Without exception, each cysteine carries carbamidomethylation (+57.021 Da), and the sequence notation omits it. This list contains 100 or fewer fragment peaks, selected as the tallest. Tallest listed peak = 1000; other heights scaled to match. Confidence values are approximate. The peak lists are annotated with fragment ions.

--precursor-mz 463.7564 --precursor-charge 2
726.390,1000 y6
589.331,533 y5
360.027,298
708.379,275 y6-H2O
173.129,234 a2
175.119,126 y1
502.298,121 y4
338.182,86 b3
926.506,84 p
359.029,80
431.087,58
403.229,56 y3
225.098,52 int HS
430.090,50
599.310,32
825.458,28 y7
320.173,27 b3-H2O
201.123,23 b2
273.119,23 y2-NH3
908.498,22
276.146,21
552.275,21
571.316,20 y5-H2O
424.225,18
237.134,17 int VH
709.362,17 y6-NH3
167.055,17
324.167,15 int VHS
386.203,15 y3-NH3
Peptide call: TVHSVLDR, probability 50% or TVHSVIDR, probability 50%
These differ only by I and L, which have the same mass.
Neutral mass: 925.498 Da

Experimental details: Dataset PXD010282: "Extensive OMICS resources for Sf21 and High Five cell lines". Species in the dataset: Spodoptera frugiperda and Trichoplusia ni. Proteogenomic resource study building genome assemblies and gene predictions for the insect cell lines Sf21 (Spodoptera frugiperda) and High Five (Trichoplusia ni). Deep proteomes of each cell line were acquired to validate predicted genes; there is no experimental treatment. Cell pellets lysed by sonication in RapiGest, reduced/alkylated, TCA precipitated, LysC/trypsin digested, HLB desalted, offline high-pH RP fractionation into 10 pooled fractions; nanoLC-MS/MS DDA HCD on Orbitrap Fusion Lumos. Experimental condition: strain: High Five; material: cells; extract: tryptic peptides, high pH reversed-phase prefractionated; method: MaxQuant Andromeda peak list, HCD FTMS. The protease used was trypsin. Fragment m/z values are singly charged equivalents where a charge could be assigned, and as recorded otherwise.